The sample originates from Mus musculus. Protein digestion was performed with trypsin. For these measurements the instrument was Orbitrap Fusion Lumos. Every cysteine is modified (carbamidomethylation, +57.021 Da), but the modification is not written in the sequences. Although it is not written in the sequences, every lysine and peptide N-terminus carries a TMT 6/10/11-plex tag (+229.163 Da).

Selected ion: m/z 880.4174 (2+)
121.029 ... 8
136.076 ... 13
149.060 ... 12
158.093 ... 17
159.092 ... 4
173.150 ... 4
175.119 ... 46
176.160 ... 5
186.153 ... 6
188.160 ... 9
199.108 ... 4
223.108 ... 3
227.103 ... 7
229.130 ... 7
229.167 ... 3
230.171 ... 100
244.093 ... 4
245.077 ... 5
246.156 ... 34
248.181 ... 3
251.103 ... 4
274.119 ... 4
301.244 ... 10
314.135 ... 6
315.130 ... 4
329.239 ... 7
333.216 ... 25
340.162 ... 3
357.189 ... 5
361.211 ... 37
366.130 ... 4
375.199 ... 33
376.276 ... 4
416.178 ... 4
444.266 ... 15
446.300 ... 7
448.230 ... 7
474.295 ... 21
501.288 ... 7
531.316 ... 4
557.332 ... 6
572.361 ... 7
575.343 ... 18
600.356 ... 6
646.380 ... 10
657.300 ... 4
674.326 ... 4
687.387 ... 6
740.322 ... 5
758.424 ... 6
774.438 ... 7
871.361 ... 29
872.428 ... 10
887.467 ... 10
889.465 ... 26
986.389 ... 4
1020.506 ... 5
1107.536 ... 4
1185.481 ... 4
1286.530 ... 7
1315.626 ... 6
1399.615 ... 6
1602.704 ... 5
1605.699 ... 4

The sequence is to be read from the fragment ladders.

From precursor m/z 880.4174 and charge 2+, the neutral mass comes to 1758.820 Da.

y-ion series, C-terminus onward, starting at 19.018 (water plus a proton):
y1 175.119: +156.101 = R
y2 246.156: +71.037 = A
y3 375.199: +129.043 = E
y ion 740.322: +365.123 = an unassigned stretch
y ion 871.361: +131.039 = M
y ion 986.389: +115.028 = D
y ion 1185.481: +199.092 = possibly A + Q
y ion 1286.530: +101.049 = T
y ion 1399.615: +113.085 = L/I
From the final y ion to the whole peptide (MH+): 360.21 = M with the terminal +229.16

b ions, from the N-terminus, starting at a proton (1.007):
b1 361.211: +360.204 = M with the terminal +229.16
b2 474.295: +113.084 = L/I
b3 575.343: +101.048 = T
b4 646.380: +71.037 = A
b5 774.438: +128.058 = Q
b6 889.465: +115.027 = D
b7 1020.506: +131.041 = M
b8 1107.536: +87.030 = S

From b 1107.536, y 375.199 and the neutral mass: 278.10 = possibly D + Y, or F + M

These steps get as far as MLTAQDMS[278.10 Da]EAR, leaving the gaps open. L = Leu or Ile.

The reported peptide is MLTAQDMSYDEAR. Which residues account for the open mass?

The gap of 278.10 is YD, calculated 278.090.
Total: 1758.812 Da calculated, 1758.820 Da from the precursor.

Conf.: high, 99%
Fragment annotation:
136.076,immonium Y
158.093,y1-NH3+
175.119,y1+
223.108,internal SY-CO
229.130,y2-NH3+
230.171,cleaved tag
244.093,internal QD
245.077,internal DE
246.156,y2+
251.103,internal SY
315.130,internal AQD
333.216,a1+
357.189,y3-H2O+
361.211,b1+
366.130,internal SYD
375.199,y3+
416.178,internal TAQD
446.300,a2+
474.295,b2+
557.332,b3-H2O+
575.343,b3+
646.380,b4+
740.322,y6+
774.438,b5+
871.361,y7+
889.465,b6+
986.389,y8+
1020.506,b7+
1107.536,b8+
1185.481,y10+
1286.530,y11+
1399.615,y12+
Likely interfering peptide: VDGVSAEPTPESWR (2+), giving b2+ 444.266, y3+ 448.230, b3+ 501.288, b4+ 600.356, y5+ 674.326, b5+ 687.387, b6+ 758.424, y7+ 872.428, b7+ 887.467, y12+ 1315.626